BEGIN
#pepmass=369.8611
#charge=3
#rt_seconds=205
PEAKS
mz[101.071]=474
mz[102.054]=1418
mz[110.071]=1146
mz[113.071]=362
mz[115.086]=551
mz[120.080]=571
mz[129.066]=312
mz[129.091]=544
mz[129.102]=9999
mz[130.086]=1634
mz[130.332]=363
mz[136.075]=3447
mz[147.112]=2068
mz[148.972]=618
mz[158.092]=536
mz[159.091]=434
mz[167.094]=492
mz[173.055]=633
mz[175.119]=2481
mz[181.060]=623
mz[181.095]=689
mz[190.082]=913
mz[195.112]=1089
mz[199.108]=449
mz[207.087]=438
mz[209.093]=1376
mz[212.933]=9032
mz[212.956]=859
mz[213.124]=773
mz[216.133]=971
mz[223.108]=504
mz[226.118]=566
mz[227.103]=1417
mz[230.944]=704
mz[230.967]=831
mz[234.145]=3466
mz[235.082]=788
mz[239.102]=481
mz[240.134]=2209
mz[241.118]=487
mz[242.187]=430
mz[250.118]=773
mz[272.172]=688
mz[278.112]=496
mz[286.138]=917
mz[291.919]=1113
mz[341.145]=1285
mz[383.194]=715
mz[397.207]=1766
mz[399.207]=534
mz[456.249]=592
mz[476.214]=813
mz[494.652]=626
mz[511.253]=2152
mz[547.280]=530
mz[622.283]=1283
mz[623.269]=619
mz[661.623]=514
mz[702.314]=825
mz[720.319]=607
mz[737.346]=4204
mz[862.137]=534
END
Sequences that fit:
1) IKEPENYSK | confident
Monoisotopic mass: 1106.5608 Da; Mass error: +0.6 ppm; Explained intensity: 45%; Bond coverage: 6 of 8; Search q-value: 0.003; Order not fixed by the main ion series: I1-K2, P4-E5
Ion assignments: 102.05 (immonium E), 129.10 (y1-H2O), 130.09 (y1-NH3), 136.08 (immonium Y), 147.11 (y1), 199.11 (y3^2+), 216.13 (y2-H2O), 234.15 (y2), 242.19 (b2), 341.15 (internal-PEN), 397.21 (y3), 511.25 (y4), 622.28 (y5-H2O), 623.27 (y5-NH3), 720.32 (y6-NH3), 737.35 (y6)

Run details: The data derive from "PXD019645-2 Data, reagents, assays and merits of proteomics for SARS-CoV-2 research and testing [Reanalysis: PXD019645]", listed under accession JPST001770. Peptides were produced with trypsin as the protease. Instrument: Orbitrap Fusion Lumos.